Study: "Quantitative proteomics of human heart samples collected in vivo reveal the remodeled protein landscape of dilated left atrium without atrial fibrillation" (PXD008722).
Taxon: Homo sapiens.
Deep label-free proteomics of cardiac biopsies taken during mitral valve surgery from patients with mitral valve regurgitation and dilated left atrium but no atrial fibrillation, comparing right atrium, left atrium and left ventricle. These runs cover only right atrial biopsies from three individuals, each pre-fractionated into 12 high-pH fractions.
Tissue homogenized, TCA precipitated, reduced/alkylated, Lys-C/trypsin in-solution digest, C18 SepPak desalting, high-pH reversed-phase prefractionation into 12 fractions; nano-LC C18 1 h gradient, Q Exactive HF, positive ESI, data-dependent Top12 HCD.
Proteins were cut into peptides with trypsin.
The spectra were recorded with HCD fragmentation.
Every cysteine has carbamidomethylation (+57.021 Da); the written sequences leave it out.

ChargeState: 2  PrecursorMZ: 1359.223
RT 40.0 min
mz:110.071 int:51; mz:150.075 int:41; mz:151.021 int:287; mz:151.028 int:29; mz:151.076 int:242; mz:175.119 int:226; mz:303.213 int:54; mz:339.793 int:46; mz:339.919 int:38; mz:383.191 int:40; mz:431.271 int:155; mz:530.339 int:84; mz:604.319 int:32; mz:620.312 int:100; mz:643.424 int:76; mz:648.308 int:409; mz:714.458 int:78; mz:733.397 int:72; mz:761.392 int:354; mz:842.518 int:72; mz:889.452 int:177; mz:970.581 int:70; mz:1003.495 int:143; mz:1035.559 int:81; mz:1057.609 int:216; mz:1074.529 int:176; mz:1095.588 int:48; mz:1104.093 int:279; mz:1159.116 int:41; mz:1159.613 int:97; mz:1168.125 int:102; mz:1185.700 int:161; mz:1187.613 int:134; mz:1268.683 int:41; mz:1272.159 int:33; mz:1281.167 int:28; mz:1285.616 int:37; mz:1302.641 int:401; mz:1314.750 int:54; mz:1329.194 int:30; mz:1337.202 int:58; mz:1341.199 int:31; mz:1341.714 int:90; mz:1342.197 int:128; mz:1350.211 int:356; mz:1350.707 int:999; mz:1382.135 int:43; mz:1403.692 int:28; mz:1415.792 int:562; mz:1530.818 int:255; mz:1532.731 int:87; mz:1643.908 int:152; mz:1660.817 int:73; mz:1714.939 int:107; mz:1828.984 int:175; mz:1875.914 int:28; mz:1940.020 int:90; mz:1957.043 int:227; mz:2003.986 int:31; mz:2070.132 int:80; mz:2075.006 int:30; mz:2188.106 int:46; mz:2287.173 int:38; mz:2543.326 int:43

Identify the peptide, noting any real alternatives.
[Gln->pyro-Glu]-QASIQHIQNAIDTEKSQQALVQKR 99%

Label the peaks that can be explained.
prec-NH3++ at 1350.71; y12+ at 1415.79; b6+ at 648.31; b12+ at 1302.64; prec-H2O++ at 1350.21; b7+ at 761.39; y19++ at 1104.09; y13+ at 1530.82; y17+ at 1957.04; y1+ at 175.12; y9+ at 1057.61; b8+ at 889.45; b10+ at 1074.53; y16+ at 1828.98; y10+ at 1185.70; y3+ at 431.27; y14+ at 1643.91; b9+ at 1003.50; b11+ at 1187.61; y15+ at 1714.94; y20++ at 1168.13; a6+ at 620.31; y20-NH3++ at 1159.61; y17-NH3+ at 1940.02; b14+ at 1532.73; y4+ at 530.34; y18++ at 1035.56; y18+ at 2070.13; y6+ at 714.46; y5+ at 643.42; b15+ at 1660.82; a7+ at 733.40; y7+ at 842.52; y8+ at 970.58; y11+ at 1314.75; y2+ at 303.21; H immonium at 110.07; y19-NH3++ at 1095.59; b20+ at 2188.11; b23+ at 2543.33; y20-H2O++ at 1159.12; b4+ at 383.19; b21+ at 2287.17; b12-NH3+ at 1285.62; b23++ at 1272.16; b18+ at 2003.99; b19+ at 2075.01; b13+ at 1403.69; b17+ at 1875.91